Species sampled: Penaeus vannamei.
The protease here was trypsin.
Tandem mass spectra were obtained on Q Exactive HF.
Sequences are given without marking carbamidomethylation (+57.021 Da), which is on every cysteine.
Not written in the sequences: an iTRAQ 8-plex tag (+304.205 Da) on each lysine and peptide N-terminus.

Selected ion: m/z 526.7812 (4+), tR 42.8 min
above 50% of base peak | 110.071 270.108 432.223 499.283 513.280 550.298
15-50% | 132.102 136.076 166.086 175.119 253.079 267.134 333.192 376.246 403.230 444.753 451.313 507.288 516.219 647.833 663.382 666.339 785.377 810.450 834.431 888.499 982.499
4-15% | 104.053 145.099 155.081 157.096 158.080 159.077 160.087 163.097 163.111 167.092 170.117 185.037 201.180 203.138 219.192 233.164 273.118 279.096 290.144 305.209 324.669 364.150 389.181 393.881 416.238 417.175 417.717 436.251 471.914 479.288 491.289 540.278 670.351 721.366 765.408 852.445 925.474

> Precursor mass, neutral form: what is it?
Neutral mass = 4 × (m/z − 1.00728) = 2103.096 Da.

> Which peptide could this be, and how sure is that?
RLPCGHPGDFIFLDR
Confidence in the match: firm, 99%

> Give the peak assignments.
175.119 -> y(1) | 290.144 -> y(2) | 403.230 -> y(3) | 550.298 -> y(4) | 663.382 -> y(5) | 810.450 -> y(6) | 925.474 -> y(7) | 982.499 -> y(8) | 540.278 -> y(9) 2+ | 416.238 -> b(4) 2+ | 888.499 -> b(5) | 444.753 -> b(5) 2+ | 513.280 -> b(6) 2+ | 393.881 -> b(8) 3+ | 647.833 -> b(9) 2+ | 432.223 -> b(9) 3+ | 721.366 -> b(10) 2+ | 273.118 -> y(2)-NH3 | 270.108 -> PGD internal | 417.175 -> PGDF internal | 110.071 -> imm. H

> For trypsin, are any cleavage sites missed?
1, namely after R1.

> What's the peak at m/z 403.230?
m/z 403.230 is assigned as y(3), that is, the last 3 residues (LDR), charge 1+.